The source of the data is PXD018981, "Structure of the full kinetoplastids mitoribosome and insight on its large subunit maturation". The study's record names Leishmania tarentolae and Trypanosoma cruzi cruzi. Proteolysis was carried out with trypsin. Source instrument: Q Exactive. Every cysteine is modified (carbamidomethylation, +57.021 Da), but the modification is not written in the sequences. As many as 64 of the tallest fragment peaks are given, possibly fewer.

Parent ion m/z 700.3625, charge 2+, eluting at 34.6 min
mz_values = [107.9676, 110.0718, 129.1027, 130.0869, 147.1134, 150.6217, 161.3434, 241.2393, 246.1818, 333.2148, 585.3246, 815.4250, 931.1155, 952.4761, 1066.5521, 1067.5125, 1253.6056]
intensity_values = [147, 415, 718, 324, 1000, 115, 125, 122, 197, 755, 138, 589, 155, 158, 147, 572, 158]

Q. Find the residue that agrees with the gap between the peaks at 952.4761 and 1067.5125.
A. With a residue mass of 115.0269, aspartate (D) matches the gap of 115.0364.

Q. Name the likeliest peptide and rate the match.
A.
* VTIRDTEHDSVK [99%]

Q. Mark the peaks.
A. {"immonium H": 110.0718, "y1-H2O": 129.1027, "y1-NH3": 130.0869, "y1": 147.1134, "y2": 246.1818, "y3": 333.2148, "b5": 585.3246, "b7": 815.4250, "b8": 952.4761, "b9": 1067.5125, "b11": 1253.6056}